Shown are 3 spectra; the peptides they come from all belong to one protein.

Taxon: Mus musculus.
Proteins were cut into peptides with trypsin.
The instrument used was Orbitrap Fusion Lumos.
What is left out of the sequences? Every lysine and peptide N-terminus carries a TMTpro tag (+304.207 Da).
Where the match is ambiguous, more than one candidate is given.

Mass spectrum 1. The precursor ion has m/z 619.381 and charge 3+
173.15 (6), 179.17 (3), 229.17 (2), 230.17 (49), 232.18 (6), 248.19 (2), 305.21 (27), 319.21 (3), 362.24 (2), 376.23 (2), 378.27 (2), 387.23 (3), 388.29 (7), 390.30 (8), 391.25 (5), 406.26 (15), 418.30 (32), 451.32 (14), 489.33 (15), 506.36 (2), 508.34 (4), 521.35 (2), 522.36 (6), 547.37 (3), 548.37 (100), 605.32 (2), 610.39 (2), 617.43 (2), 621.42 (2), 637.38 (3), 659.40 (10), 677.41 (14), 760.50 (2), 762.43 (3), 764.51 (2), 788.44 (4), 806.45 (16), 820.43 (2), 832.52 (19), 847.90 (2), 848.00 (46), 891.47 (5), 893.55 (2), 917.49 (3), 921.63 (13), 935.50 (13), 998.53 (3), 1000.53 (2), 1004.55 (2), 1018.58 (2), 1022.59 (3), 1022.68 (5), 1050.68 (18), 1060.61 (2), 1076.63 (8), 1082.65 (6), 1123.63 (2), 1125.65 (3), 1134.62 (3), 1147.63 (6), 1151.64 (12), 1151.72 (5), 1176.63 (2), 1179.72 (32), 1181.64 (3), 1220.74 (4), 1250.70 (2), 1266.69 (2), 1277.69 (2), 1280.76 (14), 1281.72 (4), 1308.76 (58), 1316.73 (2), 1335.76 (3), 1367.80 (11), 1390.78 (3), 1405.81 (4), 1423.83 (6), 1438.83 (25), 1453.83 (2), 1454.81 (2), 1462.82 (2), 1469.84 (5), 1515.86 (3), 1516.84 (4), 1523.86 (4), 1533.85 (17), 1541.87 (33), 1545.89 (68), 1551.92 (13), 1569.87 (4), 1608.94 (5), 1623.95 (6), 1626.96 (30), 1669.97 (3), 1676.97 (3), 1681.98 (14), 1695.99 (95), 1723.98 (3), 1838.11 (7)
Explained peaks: y1+ 451.32 | y2+ 548.37 | y3+ 677.41 | y4+ 806.45 | y5+ 935.50 | y6+ 1367.80 | y7+ 1438.83 | b1+ 418.30 | b2+ 489.33 | b3+ 921.63 | b4+ 1050.68 | b5+ 1179.72 | b6+ 1308.76 | b7+ 1405.81 | y3-H2O+ 659.40 | y4-H2O+ 788.44 | y5-H2O+ 917.49 | a1+ 390.30 | a4+ 1022.68 | a5+ 1151.72 | a6+ 1280.76 | internal-AKEE 762.43 | internal-KEEE 820.43 | tag ion 305.21
Peptide: LAKEEEPK [almost certain, 99%]

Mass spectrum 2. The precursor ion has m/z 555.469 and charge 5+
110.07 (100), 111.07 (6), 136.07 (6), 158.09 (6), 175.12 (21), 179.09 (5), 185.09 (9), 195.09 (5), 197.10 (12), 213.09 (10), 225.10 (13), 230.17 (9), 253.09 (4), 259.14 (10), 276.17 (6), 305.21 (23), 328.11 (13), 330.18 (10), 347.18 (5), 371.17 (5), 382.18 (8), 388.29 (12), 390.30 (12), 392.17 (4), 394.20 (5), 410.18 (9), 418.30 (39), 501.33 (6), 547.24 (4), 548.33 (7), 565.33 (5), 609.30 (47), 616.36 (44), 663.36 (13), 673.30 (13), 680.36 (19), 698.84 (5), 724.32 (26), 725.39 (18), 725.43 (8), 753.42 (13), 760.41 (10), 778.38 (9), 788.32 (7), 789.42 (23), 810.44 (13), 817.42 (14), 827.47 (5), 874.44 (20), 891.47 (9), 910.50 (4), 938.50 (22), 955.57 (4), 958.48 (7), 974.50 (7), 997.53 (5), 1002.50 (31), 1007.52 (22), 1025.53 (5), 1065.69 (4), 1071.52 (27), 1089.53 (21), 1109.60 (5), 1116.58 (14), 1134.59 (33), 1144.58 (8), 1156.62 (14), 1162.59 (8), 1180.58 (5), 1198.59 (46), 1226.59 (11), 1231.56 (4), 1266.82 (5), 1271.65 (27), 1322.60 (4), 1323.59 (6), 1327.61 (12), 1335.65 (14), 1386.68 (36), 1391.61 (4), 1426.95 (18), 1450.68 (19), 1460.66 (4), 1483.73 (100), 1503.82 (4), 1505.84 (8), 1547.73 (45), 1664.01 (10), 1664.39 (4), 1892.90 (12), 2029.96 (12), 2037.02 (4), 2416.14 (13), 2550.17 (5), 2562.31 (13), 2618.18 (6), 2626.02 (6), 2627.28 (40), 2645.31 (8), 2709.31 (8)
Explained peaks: y1+ 175.12 | y2+ 276.17 | y5+ 673.30 | y6+ 788.32 | y8+ 1335.65 | y9+ 1450.68 | y10+ 1547.73 | b1+ 418.30 | b2+ 565.33 | b3+ 680.36 | b4+ 817.42 | b5+ 874.44 | b6+ 1002.50 | b7+ 1089.53 | b8+ 1226.59 | y1-NH3+ 158.09 | y2-NH3+ 259.14 | y5-CH4SO+ 609.30 | y6-CH4SO+ 724.32 | y7-CH4SO+ 1156.62 | y8-CH4SO+ 1271.65 | y9-CH4SO+ 1386.68 | y10-CH4SO+ 1483.73 | y14-CH4SO+ 1892.90 | y15-CH4SO+ 2029.96 | b2-CH4SO+ 501.33 | b3-CH4SO+ 616.36 | b4-CH4SO+ 753.42 | b5-CH4SO+ 810.44 | b6-CH4SO+ 938.50 | b7-CH4SO+ 1025.53 | b7-H2O+ 1071.52 | b8-CH4SO+ 1162.59 | b13-CH4SO+ 2037.02 | a1+ 390.30 | a4+ 789.42 | a6+ 974.50 | a8+ 1198.59 | internal-PDD 328.11 | internal-HGQS 410.18 | internal-DDK 663.36 | internal-PDDK 760.41 | internal-DDKD 778.38 | imm(H) 110.07 | imm(Y) 136.07 | tag ion 305.21 | imm(H) isotope 111.07
Peptide: LM(+15.99)DHGQSHPDDKDM(+15.99)YSTR [almost certain, 99%]

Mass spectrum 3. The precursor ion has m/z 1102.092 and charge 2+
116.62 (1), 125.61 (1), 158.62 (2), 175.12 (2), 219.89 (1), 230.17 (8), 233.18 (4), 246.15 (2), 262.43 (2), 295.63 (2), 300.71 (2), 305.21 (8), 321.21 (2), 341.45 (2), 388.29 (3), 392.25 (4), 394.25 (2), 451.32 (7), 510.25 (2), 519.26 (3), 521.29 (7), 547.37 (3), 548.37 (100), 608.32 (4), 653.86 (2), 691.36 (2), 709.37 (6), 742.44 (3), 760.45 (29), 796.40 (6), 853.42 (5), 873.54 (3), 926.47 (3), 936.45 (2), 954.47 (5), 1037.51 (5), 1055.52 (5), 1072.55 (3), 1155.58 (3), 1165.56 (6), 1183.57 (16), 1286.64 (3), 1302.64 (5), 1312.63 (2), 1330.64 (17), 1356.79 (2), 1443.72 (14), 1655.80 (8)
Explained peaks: y1+ 451.32 | y2+ 548.37 | y4+ 760.45 | y5+ 873.54 | b1+ 392.25 | b2+ 521.29 | b3+ 608.32 | b4+ 709.37 | b5+ 796.40 | b6+ 853.42 | b7+ 954.47 | b8+ 1055.52 | b9+ 1183.57 | b10+ 1330.64 | b11+ 1443.72 | b13+ 1655.80 | y4-H2O+ 742.44 | b4-H2O+ 691.36 | b8-H2O+ 1037.51 | b9-H2O+ 1165.56 | b10-H2O+ 1312.63 | a7+ 926.47 | a9+ 1155.58 | a10+ 1302.64 | tag ion 305.21
Peptide: SESTSGTTQFIPDPK [almost certain, 99%]

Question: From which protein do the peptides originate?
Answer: MICOS complex subunit Mic27 (Apool, Q78IK4).

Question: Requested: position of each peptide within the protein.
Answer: LAKEEEPK (25-32), SESTSGTTQFIPDPK (232-246), LMDHGQSHPDDKDMYSTR (247-264).

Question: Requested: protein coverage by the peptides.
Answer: Residue count: 41 covered of 265 total (15%).